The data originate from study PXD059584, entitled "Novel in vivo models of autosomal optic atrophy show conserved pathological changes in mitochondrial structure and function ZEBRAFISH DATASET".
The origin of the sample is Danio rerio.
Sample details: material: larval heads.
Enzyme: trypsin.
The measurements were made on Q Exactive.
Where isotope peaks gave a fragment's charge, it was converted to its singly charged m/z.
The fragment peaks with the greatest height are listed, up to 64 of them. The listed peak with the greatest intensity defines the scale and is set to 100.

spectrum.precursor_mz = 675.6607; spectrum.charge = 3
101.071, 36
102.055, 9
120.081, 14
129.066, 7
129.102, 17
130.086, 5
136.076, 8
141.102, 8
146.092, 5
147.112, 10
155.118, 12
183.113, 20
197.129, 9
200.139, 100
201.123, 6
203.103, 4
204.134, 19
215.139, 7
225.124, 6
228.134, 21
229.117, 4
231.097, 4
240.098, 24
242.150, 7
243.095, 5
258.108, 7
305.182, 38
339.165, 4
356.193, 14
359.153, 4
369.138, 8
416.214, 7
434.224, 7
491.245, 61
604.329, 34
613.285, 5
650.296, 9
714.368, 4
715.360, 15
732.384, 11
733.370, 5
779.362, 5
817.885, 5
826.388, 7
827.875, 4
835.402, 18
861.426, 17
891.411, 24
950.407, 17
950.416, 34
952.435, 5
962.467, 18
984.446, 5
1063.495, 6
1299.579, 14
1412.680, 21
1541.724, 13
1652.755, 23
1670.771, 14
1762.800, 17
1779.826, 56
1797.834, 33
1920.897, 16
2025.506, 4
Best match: NLQQEISDLTEQLGETGK with a sodium ion in place of a proton (+21.982 Da); the site is not settled (0.45); or NLQQEISDLTEQIGETGK + a sodium ion in place of a proton (+21.982 Da) (site open) (0.45)
I/L variants: identical fragment masses.
Explained peaks, taking the likeliest candidate:
200.139 a2
491.245 y5
1779.826 y16-H2O
305.182 y3
101.071 immonium Q
604.329 y6
950.416 b8
1797.834 y16
240.098 internal QE-H2O
1652.755 y15-NH3
228.134 b2
1412.680 y13
183.113 internal IS-H2O
204.134 y2
962.467 y9
835.402 y15++
861.426 y8
129.102 y1-H2O
715.360 y7-NH3
356.193 b3
1299.579 y12
1541.724 y14
732.384 y7
147.112 y1
650.296 y12++
197.129 internal LT-H2O
102.055 immonium E
434.224 y4
215.139 internal LT
826.388 y15-H2O++
416.214 y4-H2O
258.108 internal QE
242.150 internal LQ
201.123 internal IS
1063.495 b9
130.086 y1-NH3
613.285 b5
339.165 b3-NH3
231.097 internal TE
714.368 y7-H2O
203.103 internal TE-CO
359.153 internal TEQ